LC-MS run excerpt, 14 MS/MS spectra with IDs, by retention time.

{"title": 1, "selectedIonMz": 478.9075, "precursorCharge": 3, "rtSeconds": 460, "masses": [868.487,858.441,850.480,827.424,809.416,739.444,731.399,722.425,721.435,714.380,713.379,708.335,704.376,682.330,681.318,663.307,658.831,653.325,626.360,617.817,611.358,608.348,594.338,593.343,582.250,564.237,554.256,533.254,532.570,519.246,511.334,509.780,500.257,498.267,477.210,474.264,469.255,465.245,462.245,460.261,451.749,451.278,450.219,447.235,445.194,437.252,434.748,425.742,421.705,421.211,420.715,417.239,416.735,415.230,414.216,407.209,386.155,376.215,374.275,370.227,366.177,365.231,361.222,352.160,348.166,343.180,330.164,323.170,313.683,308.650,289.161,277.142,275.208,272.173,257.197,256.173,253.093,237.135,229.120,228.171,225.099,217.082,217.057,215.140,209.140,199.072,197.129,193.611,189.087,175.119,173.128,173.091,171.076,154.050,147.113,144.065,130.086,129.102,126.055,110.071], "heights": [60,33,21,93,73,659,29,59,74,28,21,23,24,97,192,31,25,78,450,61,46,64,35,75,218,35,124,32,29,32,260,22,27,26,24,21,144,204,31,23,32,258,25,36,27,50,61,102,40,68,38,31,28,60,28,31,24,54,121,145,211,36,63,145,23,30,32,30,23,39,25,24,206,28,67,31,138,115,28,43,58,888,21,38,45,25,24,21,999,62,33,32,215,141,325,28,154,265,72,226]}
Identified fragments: 110.071 imm H | 425.742 y7^2 | 682.330 y12^2 | 175.119 y1 | 617.817 y11^2 | 173.091 a2 | 416.735 y7-H2O^2 | 272.173 y2 | 509.780 y9^2 | 474.264 y8^2 | 850.480 y7
First choice: AESEAPHRPTSPR (90%)
Residues whose order the peaks leave open: S3-E4, H7-S11
Likely co-fragmented peptide: SEIDHVKK (2+), giving 147.113 y1 | 217.082 b2 | 275.208 y2 | 374.275 y3 | 445.194 b4 | 511.334 y4 | 582.250 b5 | 626.360 y5 | 681.318 b6 | 739.444 y6 | 809.416 b7 | 868.487 y7

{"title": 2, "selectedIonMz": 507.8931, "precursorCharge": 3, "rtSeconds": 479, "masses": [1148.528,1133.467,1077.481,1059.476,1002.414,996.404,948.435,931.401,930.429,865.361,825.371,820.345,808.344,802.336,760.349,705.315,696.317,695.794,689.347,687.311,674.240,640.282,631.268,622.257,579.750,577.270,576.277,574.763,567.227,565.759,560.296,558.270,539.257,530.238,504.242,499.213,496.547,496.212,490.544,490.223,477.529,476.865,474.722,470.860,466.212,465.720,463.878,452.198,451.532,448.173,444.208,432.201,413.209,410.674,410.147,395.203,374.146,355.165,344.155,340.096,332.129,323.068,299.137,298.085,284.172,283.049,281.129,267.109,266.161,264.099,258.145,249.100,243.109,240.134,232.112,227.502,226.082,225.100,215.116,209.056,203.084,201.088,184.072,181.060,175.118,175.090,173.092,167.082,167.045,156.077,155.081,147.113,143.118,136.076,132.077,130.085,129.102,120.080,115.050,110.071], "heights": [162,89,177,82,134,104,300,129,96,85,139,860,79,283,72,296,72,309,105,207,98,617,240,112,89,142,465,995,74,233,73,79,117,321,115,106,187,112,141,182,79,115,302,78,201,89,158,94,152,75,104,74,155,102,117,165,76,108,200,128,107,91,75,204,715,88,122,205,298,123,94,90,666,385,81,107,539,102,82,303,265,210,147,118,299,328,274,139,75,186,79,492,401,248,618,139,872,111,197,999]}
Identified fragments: 110.071 imm H | 574.763 y9^2 | 129.102 y1-H2O | 820.345 y6 | 284.172 y2 | 243.109 b2 | 640.282 y10^2 | 226.082 b2-NH3 | 147.113 y1 | 576.277 y4 | 240.134 int. EK-H2O | 175.090 int. MA-CO | 530.238 y8-H2O^2 | 695.794 y11-NH3^2 | 474.722 y7^2 | 948.435 y7 | 266.161 y2-H2O | 705.315 y5 | 802.336 y6-H2O | 173.092 int. AE-CO | 203.084 int. MA | 136.076 imm Y | 631.268 y10-H2O^2 | 565.759 y9-H2O^2 | 201.088 int. AE | 687.311 y5-H2O | 267.109 int. EH | 466.212 y7-NH3^2 | 344.155 y5-H2O^2 | 1077.481 y8 | 395.203 y3-H2O | 1148.528 y9 | 413.209 y3 | 130.085 y1-NH3 | 931.401 y7-NH3 | 332.129 int. MAE | 444.208 int. AEKD | 410.674 y6^2 | 225.100 b2-H2O | 930.429 y7-H2O | 258.145 int. EK | 249.100 int. EH-H2O | 465.720 y7-H2O^2 | 215.116 a2 | 1059.476 y8-H2O | 558.270 y4-H2O | 374.146 b3
First choice: NQMAEKDEYEHK (99%)
Residues whose order the peaks leave open: N1-Q2

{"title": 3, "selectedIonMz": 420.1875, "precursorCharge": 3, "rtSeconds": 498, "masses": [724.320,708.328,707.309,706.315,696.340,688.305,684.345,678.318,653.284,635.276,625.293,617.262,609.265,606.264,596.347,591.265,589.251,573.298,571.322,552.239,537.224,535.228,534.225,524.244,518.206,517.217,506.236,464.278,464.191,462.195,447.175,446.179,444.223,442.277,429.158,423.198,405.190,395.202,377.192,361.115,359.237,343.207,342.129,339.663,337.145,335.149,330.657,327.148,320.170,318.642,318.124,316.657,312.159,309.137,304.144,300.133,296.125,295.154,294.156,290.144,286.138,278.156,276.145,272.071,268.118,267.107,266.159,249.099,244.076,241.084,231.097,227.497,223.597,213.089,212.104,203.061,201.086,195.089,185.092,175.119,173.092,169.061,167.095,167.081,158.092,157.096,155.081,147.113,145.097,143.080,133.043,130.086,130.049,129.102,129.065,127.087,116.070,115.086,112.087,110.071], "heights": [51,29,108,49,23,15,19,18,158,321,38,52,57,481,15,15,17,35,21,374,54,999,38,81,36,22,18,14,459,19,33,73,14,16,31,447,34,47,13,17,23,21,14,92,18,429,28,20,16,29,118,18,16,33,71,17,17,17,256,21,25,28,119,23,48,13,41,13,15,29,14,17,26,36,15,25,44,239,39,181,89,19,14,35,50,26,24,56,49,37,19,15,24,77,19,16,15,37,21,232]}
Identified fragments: 535.228 y4 | 606.264 y5 | 464.191 y3 | 423.198 b4 | 335.149 y2 | 552.239 b5 | 635.276 b6-H2O | 294.156 b3 | 195.089 b2 | 110.071 imm H | 175.119 y1 | 653.284 b6 | 276.145 b3-H2O | 318.124 y2-NH3 | 707.309 y6 | 173.092 int. TA | 524.244 a5 | 129.102 int. GV-CO | 446.179 y3-H2O | 724.320 b7 | 158.092 y1-NH3 | 706.315 b7-H2O | 145.097 int. TA-CO | 268.118 y4^2 | 395.202 a4 | 201.086 int. AE | 266.159 a3 | 625.293 a6 | 534.225 b5-H2O | 143.080 int. AA | 115.086 int. AA-CO | 518.206 y4-NH3 | 405.190 b4-H2O | 223.597 y3-H2O^2 | 157.096 int. GV | 286.138 int. GVE | 155.081 int. TA-H2O | 517.217 y4-H2O | 112.087 imm R-NH3 | 327.148 b6^2 | 133.043 imm C(cam) | 361.115 int. AEC(cam) | 212.104 b4^2 | 231.097 int. ET | 167.095 a2
First choice: HGVEETAAEC(cam)R (99%)
Residues whose order the peaks leave open: H1-G2

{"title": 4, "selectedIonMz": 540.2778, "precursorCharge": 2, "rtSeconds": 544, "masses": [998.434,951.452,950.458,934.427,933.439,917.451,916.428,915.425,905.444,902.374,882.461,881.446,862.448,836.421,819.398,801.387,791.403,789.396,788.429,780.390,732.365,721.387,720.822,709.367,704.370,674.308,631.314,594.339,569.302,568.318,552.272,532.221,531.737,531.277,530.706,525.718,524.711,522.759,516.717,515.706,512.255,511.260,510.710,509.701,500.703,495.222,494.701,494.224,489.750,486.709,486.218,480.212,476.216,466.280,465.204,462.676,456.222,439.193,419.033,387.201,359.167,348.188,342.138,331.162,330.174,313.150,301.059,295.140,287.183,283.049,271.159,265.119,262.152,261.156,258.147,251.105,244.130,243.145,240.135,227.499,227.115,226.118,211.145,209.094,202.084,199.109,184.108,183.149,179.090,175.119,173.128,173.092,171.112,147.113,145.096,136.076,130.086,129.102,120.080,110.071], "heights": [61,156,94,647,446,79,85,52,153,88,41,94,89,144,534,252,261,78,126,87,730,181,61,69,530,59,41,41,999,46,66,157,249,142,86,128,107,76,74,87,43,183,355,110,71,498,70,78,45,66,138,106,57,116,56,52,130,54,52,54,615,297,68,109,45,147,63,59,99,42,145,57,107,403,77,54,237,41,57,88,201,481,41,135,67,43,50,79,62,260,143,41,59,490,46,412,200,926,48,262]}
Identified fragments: 175.119 y1 | 905.444 b9 | 531.277 p-H2O^2 | 486.218 b5 | 466.280 y4 | 881.446 y8 | 780.390 y7 | 709.367 y6 | 171.112 a2 | 489.750 y9^2 | 199.109 b2 | 594.339 y5
First choice: TPTADQPPPR (90%)
Residues whose order the peaks leave open: none

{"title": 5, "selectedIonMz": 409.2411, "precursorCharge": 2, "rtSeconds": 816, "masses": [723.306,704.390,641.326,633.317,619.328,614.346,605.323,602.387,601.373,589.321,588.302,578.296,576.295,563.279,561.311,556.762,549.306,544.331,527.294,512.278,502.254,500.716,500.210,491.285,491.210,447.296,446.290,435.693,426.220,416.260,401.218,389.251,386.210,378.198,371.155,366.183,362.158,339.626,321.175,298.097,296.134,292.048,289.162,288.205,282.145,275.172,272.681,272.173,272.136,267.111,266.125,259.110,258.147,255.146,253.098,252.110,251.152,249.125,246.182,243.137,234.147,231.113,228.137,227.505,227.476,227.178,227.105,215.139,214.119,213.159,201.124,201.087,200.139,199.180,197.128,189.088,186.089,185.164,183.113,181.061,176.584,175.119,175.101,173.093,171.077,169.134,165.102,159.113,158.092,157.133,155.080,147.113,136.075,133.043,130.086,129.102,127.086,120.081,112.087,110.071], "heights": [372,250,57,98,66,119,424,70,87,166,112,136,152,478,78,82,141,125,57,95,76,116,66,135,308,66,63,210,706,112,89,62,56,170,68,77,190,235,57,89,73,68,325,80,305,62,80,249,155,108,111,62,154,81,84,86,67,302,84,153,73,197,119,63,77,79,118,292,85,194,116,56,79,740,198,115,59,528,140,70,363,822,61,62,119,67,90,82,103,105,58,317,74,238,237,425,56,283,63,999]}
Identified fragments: 185.164 a2 | 129.102 y1-H2O | 605.323 y6 | 147.113 y1 | 704.390 y7 | 130.086 y1-NH3 | 213.159 b2 | 378.198 y4 | 491.285 y5 | 588.302 y6-NH3 | 234.147 y2 | 321.175 y3
First choice: IVNLGSSK (90%)
Residues whose order the peaks leave open: none

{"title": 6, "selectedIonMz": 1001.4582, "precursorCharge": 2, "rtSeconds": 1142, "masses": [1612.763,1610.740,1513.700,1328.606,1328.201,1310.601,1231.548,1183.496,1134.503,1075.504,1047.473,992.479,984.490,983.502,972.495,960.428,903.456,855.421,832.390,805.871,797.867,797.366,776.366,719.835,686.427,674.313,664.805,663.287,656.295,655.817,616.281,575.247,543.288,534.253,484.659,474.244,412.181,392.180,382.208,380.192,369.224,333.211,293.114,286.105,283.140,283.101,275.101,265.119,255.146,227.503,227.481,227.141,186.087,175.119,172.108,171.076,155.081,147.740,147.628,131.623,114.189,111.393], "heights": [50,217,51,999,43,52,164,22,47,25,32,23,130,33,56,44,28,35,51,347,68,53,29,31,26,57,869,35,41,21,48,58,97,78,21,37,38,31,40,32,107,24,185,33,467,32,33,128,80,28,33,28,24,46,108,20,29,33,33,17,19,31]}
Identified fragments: 1328.606 y13 | 664.805 y13^2 | 283.140 int. PGQ | 805.871 y16^2 | 1610.740 y16 | 293.114 b2 | 1231.548 y12 | 265.119 a2 | 369.224 y3 | 543.288 y5 | 255.146 y2-NH3 | 797.867 y16-NH3^2 isotope | 674.313 b6 | 797.366 y16-NH3^2 | 1310.601 y13-H2O | 1513.700 y15 | 832.390 y8 | 616.281 y12^2 | 1134.503 y11 | 175.119 y1 | 960.428 y9 | 656.295 b6-H2O | 382.208 int. VPGQ | 855.421 y17^2 | 275.101 b2-H2O | 380.192 int. PGQP | 1047.473 y10 | 719.835 y14-H2O^2 | 392.180 b3 | 155.081 int. PG | 186.087 int. GQ
First choice: EYVPGQPPSSQSSDSSPPR (99%)
Residues whose order the peaks leave open: E1-Y2, G5-Q6, S12-D14

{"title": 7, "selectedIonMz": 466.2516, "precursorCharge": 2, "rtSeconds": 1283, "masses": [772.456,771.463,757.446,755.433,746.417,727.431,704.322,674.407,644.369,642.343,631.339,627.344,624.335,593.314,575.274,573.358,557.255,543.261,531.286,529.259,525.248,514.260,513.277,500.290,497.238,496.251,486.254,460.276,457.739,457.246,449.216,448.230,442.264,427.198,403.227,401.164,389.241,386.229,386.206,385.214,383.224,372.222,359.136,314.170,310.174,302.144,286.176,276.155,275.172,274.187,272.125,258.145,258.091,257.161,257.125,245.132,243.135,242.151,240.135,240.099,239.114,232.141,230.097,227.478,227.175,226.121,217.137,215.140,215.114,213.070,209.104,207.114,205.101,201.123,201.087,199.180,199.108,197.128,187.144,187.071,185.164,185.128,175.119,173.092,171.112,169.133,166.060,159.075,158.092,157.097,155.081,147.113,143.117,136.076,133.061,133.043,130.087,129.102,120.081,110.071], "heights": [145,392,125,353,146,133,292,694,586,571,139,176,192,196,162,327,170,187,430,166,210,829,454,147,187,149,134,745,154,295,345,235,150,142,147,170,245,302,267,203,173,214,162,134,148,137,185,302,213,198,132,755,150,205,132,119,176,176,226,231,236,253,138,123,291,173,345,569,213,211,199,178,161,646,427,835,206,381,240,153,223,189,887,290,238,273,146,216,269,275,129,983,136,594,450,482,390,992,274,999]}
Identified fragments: 129.102 y1-H2O | 147.113 y1 | 258.145 y2-H2O | 460.276 y4 | 674.407 y6 | 133.043 a1 | 771.463 y7 | 130.087 y1-NH3 | 573.358 y5 | 386.229 y7^2 | 276.155 y2 | 457.246 p-H2O^2 | 389.241 y3 | 525.248 b5-H2O | 543.261 b5 | 286.176 int. TIA | 359.136 b3 | 457.739 p-NH3^2 | 258.091 b2 | 442.264 y4-H2O | 230.097 a2 | 314.170 int. ALE
First choice: C(cam)PTIALEK (99%)
Residues whose order the peaks leave open: none

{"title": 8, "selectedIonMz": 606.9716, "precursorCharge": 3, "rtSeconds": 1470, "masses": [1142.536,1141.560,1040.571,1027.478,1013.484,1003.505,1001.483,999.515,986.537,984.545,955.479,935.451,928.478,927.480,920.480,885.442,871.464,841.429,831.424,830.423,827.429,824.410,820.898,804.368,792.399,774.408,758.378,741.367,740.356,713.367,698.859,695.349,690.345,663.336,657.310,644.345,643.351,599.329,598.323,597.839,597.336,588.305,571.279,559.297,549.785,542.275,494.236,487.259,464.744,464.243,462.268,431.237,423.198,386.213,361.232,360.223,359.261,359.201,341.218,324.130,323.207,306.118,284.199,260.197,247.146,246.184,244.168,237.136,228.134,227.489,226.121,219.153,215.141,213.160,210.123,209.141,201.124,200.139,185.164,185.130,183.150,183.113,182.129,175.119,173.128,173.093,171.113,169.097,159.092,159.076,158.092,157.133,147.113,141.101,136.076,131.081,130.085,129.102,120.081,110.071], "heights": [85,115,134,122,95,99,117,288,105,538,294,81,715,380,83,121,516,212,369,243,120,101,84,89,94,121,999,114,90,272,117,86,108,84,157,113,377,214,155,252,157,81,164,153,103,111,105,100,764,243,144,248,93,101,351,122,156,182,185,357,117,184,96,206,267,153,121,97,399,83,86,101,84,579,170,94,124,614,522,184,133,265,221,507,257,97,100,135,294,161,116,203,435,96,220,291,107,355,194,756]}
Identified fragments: 110.071 imm H | 175.119 y1 | 324.130 b3 | 159.092 imm W | 713.367 y6 | 599.329 y5 | 841.429 y7 | 306.118 b3-H2O | 571.279 y9^2 | 159.076 a2 | 462.268 y4 | 698.859 y12^2 | 158.092 y1-NH3 | 1141.560 y9 | 690.345 y12-NH3^2 | 494.236 b5 | 824.410 y7-NH3 | 792.399 b8 | 423.198 b4 | 663.336 y11^2
First choice: GEHVALANWQNHSSLR (99%)
Residues whose order the peaks leave open: G1-H3, L6-A7, S13-L15

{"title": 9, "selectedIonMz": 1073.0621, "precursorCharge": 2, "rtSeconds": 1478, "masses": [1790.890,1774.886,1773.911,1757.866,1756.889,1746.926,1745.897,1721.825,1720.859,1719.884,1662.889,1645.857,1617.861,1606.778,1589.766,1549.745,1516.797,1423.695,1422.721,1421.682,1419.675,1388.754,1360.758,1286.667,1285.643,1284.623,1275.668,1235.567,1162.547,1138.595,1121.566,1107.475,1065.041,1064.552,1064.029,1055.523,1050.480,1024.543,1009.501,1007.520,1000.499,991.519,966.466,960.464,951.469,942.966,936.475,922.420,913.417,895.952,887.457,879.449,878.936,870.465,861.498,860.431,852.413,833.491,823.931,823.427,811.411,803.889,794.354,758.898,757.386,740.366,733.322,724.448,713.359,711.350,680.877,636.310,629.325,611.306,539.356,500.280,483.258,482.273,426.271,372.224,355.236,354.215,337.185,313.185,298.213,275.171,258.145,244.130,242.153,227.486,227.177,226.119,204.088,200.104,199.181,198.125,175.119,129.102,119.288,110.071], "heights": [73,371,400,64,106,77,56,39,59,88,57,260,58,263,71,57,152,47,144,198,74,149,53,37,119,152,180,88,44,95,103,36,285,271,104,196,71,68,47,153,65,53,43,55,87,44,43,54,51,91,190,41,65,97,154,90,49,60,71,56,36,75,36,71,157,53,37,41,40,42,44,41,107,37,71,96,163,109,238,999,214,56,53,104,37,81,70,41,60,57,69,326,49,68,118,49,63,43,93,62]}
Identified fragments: 372.224 y3 | 1773.911 b15 | 226.119 int. QP | 1064.552 p-NH3^2 | 1606.778 y13 | 1645.857 b14 | 426.271 b4 | 355.236 b3 | 1421.682 y11 | 887.457 b15^2 | 1275.668 b11 | 483.258 y4-NH3 | 757.386 y6 | 861.498 b8 | 1007.520 y8 | 1516.797 b13 | 1284.623 y10 | 1388.754 b12 | 199.181 a2 | 482.273 y4-H2O | 629.325 y5 | 1756.889 b15-NH3 | 313.185 int. LQA | 1121.566 y9 | 870.465 y7 | 500.280 y4 | 1138.595 b10 | 895.952 y15^2 | 860.431 y14^2 | 1719.884 y14 | 951.469 y16-NH3^2 | 275.171 y2 | 803.889 y13^2 | 1790.890 y15 | 758.898 b13^2 | 539.356 b5 | 1589.766 y13-NH3 | 823.931 b14^2 isotope | 258.145 y2-NH3 | 227.177 b2 | 200.104 int. QA | 1024.543 b9 | 878.936 b15-NH3^2 | 110.071 imm H | 1549.745 y12 | 354.215 y3-H2O | 823.427 b14^2 | 740.366 y6-NH3 | 198.125 int. QP-CO | 129.102 y1-H2O | 711.350 y11^2 | 724.448 b7 | 611.306 y5-H2O
First choice: LLQALGQHYNHLQEQPQK (99%)
Residues whose order the peaks leave open: Q17-K18

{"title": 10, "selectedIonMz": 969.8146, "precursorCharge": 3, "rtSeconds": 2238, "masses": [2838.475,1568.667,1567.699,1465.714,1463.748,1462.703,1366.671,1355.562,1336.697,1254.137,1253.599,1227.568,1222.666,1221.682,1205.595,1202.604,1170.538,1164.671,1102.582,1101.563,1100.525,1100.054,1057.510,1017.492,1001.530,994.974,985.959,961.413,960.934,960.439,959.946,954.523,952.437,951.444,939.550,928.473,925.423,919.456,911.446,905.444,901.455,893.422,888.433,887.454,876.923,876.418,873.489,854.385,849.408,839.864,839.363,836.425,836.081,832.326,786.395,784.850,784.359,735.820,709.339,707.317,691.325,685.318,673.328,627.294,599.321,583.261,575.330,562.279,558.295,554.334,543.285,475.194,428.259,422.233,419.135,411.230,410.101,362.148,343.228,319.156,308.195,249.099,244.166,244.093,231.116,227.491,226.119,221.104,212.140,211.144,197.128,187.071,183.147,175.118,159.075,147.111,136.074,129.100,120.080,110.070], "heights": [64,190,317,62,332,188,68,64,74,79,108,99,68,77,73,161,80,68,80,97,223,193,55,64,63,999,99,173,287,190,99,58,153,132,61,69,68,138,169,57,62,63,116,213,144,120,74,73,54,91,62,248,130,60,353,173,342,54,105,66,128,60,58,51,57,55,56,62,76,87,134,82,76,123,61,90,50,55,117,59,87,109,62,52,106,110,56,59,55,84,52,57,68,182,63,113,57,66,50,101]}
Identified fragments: 994.974 y22^2 | 784.359 y18^2 | 1567.699 y18 | 836.425 y9-H2O | 1100.054 y24^2 | 147.111 y1 | 709.339 b8 | 985.959 y22-H2O^2 | 1227.568 y14 | 839.864 y19-NH3^2 | 308.195 int. PPL | 554.334 y5 | 1170.538 y13 | 129.100 y1-H2O | 707.317 y16^2 | 159.075 a2 | 244.166 y2 | 187.071 b2 | 735.820 y17^2 | 244.093 b3
First choice: GEGTGPPLPLPPVQPGGEGSGDGGAGDRPGPK (90%)
Residues whose order the peaks leave open: G1-E2, T4-L8, P9-L10, P11-Q14, G17-E18, S20-D27, R28-G30

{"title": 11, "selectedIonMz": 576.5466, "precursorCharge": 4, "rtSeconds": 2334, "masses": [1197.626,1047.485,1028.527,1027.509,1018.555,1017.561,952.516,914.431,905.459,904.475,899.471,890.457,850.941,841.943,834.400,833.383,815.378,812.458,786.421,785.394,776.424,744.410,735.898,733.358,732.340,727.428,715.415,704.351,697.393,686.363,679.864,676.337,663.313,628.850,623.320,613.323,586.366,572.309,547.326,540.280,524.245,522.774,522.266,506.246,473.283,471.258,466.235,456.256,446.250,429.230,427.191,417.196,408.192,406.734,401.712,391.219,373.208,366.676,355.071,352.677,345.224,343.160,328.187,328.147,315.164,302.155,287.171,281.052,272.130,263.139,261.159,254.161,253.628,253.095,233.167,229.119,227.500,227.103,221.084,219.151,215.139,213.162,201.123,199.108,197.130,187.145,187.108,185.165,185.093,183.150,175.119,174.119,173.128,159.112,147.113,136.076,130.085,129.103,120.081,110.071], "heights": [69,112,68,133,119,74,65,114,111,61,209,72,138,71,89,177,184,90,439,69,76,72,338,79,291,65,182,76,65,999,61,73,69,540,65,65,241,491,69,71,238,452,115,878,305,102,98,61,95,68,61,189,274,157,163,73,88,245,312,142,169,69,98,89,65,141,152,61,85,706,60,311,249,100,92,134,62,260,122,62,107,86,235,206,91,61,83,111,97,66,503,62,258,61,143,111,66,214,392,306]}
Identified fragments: 686.363 y11^2 | 506.246 b4 | 628.850 y10^2 | 175.119 y1 | 572.309 y9^2 | 522.774 y8^2 | 786.421 y13^2 | 735.898 y12^2 | 254.161 b2 | 110.071 imm H | 732.340 b6 | 408.192 b7-H2O^2 | 227.103 int. PE | 173.128 int. TV-CO | 253.628 b4^2 | 366.676 b6^2 | 524.245 b9^2 | 201.123 int. TV | 899.471 y15^2 | 199.108 int. PE-CO | 417.196 b7^2 | 815.378 b7-H2O | 833.383 b7 | 401.712 y6^2 | 302.155 b5^2 | 850.941 y14^2 | 229.119 int. DL | 1027.509 y8-NH3 | 1047.485 b9 | 253.095 int. HD | 328.187 int. VDL | 466.235 y7^2 | 446.250 y3 | 373.208 b3-H2O | 187.108 b3-H2O^2 | 704.351 a6 | 391.219 b3 | 890.457 y15-H2O^2 | 841.943 y14-H2O^2 | 785.394 y6-NH3 | 429.230 int. TVDL
First choice: RPHDPETVDLVLELQDRDR (99%)
Residues whose order the peaks leave open: R1-P2, L14-D16, R17-D18

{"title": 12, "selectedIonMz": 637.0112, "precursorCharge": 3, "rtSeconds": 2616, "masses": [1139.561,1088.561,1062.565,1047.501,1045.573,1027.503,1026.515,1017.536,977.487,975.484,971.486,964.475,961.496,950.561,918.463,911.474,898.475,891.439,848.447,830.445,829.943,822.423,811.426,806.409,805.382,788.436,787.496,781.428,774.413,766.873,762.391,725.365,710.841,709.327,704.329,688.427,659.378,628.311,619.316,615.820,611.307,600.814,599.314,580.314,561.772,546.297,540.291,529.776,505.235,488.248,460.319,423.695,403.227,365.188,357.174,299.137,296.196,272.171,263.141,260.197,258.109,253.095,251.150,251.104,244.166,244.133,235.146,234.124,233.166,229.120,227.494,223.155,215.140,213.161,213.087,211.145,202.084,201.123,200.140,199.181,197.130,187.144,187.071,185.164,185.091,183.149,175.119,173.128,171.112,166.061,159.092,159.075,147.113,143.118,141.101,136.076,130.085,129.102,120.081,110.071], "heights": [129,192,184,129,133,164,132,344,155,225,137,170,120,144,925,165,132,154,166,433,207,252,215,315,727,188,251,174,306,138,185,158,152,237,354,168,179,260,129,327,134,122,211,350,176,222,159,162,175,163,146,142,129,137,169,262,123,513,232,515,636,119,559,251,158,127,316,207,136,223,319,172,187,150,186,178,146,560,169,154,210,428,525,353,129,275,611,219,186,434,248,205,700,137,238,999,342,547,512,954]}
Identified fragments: 136.076 imm Y | 110.071 imm H | 805.382 b7-NH3 | 147.113 y1 | 251.150 b2 | 129.102 y1-H2O | 260.197 y2 | 130.085 y1-NH3 | 822.423 b7 | 787.496 y7 | 599.314 y15^3 | 829.943 y14^2 | 561.772 b9^2 | 223.155 a2 | 688.427 y6 | 725.365 b12^2 | 460.319 y4 | 950.561 y8 | 766.873 b13-H2O^2 | 611.307 b10^2 | 898.475 y15^2
First choice: IHNSELQHYVLDTVLK (99%)
Residues whose order the peaks leave open: N3-Q7, L11-D12, T13-V14

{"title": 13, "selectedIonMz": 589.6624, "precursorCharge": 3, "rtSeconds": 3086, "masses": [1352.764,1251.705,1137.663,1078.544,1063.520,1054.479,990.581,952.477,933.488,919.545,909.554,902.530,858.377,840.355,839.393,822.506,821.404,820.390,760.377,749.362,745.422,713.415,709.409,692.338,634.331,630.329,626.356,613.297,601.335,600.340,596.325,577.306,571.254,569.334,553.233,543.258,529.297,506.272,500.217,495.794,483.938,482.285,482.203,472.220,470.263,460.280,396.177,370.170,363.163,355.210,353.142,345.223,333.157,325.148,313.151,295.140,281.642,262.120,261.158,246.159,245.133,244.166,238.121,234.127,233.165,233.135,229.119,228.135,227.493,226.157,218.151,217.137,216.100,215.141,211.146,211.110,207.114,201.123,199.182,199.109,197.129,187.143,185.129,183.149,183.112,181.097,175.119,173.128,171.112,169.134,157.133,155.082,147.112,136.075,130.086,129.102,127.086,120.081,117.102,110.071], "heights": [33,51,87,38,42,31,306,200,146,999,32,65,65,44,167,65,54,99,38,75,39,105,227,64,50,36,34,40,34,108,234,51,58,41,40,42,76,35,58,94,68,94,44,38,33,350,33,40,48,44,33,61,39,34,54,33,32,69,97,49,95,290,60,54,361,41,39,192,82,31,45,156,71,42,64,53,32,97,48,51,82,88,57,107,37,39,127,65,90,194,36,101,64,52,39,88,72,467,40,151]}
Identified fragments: 919.545 y8 | 120.081 imm F | 233.165 a2 | 460.280 y8^2 | 990.581 y9 | 596.325 y5 | 709.409 y6 | 228.135 int. IN | 110.071 imm H | 175.119 y1 | 183.149 int. PI-CO | 155.082 int. GP | 261.158 b2 | 482.285 y4 | 495.794 y9^2 | 171.112 int. VA | 1137.663 y10 | 127.086 int. GP-CO | 216.100 int. TN | 262.120 int. NF | 483.938 y13^3 | 902.530 y8-NH3 | 822.506 y7 | 211.146 int. PI | 345.223 y3 | 313.151 int. PTN | 199.109 int. PT | 1251.705 y11 | 246.159 y2 | 355.210 y6^2 | 233.135 y4-NH3^2 | 569.334 y10^2 | 613.297 b6-NH3 | 333.157 int. NFA | 181.097 int. PT-H2O | 760.377 b7-NH3 | 630.329 b6 | 626.356 y11^2 | 1352.764 y12 | 295.140 int. PTN-H2O
First choice: LFGPTNFAPIINHVAR (99%)
Residues whose order the peaks leave open: L1-F2

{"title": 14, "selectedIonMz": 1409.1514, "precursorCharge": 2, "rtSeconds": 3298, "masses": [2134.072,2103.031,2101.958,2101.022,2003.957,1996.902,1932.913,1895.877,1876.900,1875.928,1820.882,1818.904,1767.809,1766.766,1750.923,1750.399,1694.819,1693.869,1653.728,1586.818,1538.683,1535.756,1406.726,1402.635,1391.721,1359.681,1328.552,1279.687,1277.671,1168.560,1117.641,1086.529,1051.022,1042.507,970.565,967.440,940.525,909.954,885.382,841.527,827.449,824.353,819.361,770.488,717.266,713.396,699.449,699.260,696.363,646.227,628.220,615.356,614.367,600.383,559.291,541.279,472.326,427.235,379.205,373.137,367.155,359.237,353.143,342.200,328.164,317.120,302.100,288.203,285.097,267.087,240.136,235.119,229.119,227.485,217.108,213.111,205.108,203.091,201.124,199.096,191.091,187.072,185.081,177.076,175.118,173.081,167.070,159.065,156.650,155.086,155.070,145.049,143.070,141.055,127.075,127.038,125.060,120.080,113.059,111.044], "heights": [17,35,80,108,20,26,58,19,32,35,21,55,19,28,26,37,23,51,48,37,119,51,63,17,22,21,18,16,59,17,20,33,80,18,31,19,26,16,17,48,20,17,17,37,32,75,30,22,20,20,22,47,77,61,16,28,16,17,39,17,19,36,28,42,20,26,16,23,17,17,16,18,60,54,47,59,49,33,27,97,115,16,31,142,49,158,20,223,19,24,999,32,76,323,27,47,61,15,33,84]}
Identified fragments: 2101.022 y19 | 1051.022 y19^2 | 1406.726 y12 | 600.383 y5 | 1277.671 y11 | 1932.913 y17 | 1818.904 y15 | 1535.756 y13 | 175.118 y1 | 841.527 y8 | 770.488 y7 | 359.237 y3 | 1875.928 y16 | 1086.529 y20^2 | 717.266 b8 | 970.565 y9 | 699.449 y6 | 288.203 y2 | 628.220 b7-H2O | 699.260 b8-H2O | 646.227 b7 | 1117.641 y10 | 2003.957 y18 | 1042.507 y19-NH3^2 | 909.954 y15^2 | 472.326 y4 | 120.080 imm F
First choice: ASGEDGEAPAGGPWEEC(cam)FEAAVQLALR (99%)
Residues whose order the peaks leave open: A1-E7, P13-W14

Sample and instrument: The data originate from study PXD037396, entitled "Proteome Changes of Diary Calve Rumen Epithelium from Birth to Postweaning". Source species: Bos taurus. The study follows how the rumen epithelium of dairy calves changes in protein make-up from birth to after weaning. Male Holstein calves were sampled at day 0, 30, 60 and 90 of age, five per age. Their rumen epithelium was profiled by label-free shotgun proteomics. Experimental condition: strain: Holstein; material: rumen epithelium. Digested with trypsin. For these measurements the instrument was Q Exactive HF and fragmentation was done by HCD.